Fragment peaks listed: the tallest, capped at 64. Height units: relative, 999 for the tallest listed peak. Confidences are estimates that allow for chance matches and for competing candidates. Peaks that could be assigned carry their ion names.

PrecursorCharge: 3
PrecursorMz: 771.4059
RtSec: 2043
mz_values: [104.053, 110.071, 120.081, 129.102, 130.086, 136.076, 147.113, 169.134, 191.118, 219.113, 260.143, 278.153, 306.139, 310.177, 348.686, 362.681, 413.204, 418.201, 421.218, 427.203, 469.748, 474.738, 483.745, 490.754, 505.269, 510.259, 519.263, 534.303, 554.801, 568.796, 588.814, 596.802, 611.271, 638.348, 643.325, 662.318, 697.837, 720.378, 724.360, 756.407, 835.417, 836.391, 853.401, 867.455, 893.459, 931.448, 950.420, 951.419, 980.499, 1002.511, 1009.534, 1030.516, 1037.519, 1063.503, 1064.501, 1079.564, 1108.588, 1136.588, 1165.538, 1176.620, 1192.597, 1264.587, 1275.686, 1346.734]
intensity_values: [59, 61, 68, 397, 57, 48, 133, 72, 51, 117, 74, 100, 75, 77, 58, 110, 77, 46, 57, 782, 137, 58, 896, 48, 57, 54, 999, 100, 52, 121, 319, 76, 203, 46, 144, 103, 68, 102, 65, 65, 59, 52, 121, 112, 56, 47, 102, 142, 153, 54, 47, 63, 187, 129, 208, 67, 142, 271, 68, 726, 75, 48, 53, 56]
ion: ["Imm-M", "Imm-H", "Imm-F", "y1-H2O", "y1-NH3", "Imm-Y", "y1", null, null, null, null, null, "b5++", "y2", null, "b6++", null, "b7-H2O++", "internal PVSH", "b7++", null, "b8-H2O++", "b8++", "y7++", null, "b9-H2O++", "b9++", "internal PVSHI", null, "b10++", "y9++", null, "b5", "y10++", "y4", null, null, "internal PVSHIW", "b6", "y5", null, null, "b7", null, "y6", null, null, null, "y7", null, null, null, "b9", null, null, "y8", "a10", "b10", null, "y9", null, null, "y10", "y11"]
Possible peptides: {"ERMGHIELAVPVSHIWFYK": "99%"}
Molecular formula: C109H162N28O26S
Calculated mass: 2311.1936 Da
Mass error: +1.0 ppm
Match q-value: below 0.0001
Source protein: DNA-directed RNA polymerase subunit beta' (rpoC, B2UQY1)
Protein positions: 103-121
Protein's organism: Akkermansia muciniphila

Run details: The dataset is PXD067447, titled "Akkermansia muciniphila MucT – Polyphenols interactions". Sample source (organism): Akkermansia muciniphila ATCC BAA-835. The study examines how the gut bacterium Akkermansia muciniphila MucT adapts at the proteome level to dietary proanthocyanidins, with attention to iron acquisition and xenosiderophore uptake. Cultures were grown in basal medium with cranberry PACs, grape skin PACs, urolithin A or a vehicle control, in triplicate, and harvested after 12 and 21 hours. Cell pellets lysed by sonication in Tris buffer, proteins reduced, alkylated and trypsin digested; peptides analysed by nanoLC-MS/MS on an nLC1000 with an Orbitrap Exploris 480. Sample details: strain: MucT (ATCC BAA-835); material: cells; medium: basal medium; treatment: vehicle control; time: 21 h. Digestion was done with trypsin. MS2 spectra: HCD, acquired on Orbitrap Exploris 480.